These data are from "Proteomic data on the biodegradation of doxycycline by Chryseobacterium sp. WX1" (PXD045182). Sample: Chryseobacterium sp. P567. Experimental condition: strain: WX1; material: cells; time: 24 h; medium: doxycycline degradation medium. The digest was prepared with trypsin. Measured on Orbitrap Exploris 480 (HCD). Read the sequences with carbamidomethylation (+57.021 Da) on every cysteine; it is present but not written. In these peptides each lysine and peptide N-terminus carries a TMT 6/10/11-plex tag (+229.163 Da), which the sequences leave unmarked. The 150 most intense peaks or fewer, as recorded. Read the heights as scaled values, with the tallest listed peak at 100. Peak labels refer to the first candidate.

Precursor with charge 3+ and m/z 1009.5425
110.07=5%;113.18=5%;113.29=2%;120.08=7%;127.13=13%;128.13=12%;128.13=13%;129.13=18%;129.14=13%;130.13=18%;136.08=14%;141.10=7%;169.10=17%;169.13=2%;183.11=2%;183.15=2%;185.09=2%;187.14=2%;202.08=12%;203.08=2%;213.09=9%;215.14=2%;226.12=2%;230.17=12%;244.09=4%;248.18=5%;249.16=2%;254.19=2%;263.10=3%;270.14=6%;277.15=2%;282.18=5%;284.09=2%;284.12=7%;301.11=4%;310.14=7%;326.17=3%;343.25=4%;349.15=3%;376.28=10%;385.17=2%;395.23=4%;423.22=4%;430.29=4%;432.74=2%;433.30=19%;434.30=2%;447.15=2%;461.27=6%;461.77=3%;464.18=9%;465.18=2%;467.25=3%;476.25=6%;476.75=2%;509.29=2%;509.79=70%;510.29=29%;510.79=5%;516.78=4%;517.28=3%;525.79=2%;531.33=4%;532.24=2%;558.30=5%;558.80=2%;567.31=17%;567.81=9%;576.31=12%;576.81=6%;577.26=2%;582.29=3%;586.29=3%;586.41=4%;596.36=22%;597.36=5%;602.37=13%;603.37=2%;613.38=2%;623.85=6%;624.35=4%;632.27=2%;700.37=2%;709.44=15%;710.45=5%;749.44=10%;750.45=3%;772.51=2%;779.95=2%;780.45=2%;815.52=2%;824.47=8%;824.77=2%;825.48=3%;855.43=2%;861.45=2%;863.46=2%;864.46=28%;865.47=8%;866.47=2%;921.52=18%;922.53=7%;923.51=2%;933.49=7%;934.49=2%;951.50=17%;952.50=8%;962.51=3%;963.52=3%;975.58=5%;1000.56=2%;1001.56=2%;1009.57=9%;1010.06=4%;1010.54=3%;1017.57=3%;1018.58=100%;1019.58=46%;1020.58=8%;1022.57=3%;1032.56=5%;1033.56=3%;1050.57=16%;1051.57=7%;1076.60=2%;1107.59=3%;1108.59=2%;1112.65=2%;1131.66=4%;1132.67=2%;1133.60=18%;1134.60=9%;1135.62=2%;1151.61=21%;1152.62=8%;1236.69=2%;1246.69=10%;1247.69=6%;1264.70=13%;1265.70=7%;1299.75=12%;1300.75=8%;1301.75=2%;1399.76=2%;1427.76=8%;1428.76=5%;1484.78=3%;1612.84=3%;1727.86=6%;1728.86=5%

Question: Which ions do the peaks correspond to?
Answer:
1018.58	y7
509.79	y7^2
1019.58	y7+i
510.29	y7^2+i
864.46	b6
596.36	y3
1151.61	b9
433.30	y2
1133.60	b9-H2O
129.13	tag reporter
130.13	tag reporter
921.52	y6
951.50	b7
169.10	internal PA
1050.57	b8
709.44	y4
136.08	imm(Y)
128.13	tag reporter
129.14	tag reporter
602.37	b4
1264.70	b10
127.13	tag reporter
230.17	whole tag
128.13	tag reporter
1299.75	y10
749.44	b5
376.28	y1
1246.69	b10-H2O
1134.60	b9-H2O+i
464.18	internal YGQD
213.09	internal DP
1152.62	b9+i
1427.76	b11
865.47	b6+i
824.47	y5
1020.58	y7+2i
1300.75	y10+i
952.50	b7+i
310.14	internal PPD
922.53	y6+i
933.49	b7-H2O
120.08	imm(F)
1265.70	b10+i
284.12	internal DPA
141.10	internal PA-CO
1051.57	b8+i
1247.69	b10-H2O+i
461.27	y6^2
1727.86	b14
1032.56	b8-H2O
282.18	internal PAL
710.45	y4+i
1428.76	b11+i
510.79	y7^2+2i
1728.86	b14+i
597.36	y3+i
244.09	internal QD
1131.66	y8
301.11	internal GQD
423.22	internal LPPD
430.29	b2
531.33	b3
343.25	b1
1022.57	a8
326.17	internal PDI
349.15	internal YGQ
586.29	internal PPDIY
461.77	y6^2+i
750.45	b5+i
1033.56	b8-H2O+i
825.48	y5+i
263.10	internal FD
1484.78	b12
1612.84	b13
1000.56	y7-H2O
603.37	b4+i
1132.67	y8+i
1301.75	y10+2i
249.16	internal LY-CO
934.49	b7-H2O+i
215.14	internal TL
185.09	internal DP-CO
866.47	b6+2i
187.14	internal TL-CO
1399.76	a11
465.18	internal YGQD+i
277.15	internal LY
434.30	y2+i
1001.56	y7-H2O+i
1135.62	b9-H2O+2i

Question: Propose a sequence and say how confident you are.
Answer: LSTAFDSVTLYGQDPALPPDIYGK 99%

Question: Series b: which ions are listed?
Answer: b1, b2, b3, b4, b5, b6, b7, b8, b9, b10, b11, b12, b13 and b14.

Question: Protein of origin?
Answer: Fused isobutyryl-CoA mutase (icmF, A0A1Z3W583, Chryseobacterium indologenes), residues 601 to 624 (other genes whose proteins hold it: 1).